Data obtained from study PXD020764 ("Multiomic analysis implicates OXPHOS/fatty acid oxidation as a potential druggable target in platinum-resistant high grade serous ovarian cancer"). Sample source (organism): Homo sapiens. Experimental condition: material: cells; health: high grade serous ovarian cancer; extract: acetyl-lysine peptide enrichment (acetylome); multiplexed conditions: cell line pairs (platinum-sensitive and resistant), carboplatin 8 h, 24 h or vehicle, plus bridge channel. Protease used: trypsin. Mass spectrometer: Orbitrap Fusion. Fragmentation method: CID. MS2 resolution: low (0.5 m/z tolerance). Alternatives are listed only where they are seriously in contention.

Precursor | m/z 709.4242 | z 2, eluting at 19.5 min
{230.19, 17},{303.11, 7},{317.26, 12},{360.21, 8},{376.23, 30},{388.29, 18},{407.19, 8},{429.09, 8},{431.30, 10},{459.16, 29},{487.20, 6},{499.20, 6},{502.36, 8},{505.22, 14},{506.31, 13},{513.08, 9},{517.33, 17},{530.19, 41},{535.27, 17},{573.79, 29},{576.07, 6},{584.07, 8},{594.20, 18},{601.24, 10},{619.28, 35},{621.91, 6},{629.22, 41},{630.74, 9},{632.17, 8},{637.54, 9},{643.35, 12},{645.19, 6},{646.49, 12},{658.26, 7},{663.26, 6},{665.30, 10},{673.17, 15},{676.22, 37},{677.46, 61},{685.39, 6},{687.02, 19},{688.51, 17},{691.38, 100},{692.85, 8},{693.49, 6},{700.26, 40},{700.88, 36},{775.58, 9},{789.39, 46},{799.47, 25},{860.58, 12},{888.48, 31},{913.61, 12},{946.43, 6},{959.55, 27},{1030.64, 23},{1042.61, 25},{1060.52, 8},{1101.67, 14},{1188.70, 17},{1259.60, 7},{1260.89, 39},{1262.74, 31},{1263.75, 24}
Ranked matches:
  [TMT6plex]-SAAAVK[Acetyl]NEK[TMT6plex]: 0.99
Explained intensity: 41%; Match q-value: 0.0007; Species: Homo sapiens; Neutral mass: 1416.834 Da; Residues the ladder does not order: none
Explained peaks: 376.23 y1+; 505.22 y2+; 619.28 y3+; 789.39 y4+; 888.48 y5+; 959.55 y6+; 1030.64 y7+; 1101.67 y8+; 317.26 b1+; 388.29 b2+; 459.16 b3+; 530.19 b4+; 629.22 b5+; 799.47 b6+; 913.61 b7+; 1042.61 b8+; 487.20 y2-H2O+; 360.21 a2+; 431.30 a3+; 601.24 y3-H2O+ or a5+; 700.26 prec-H2O++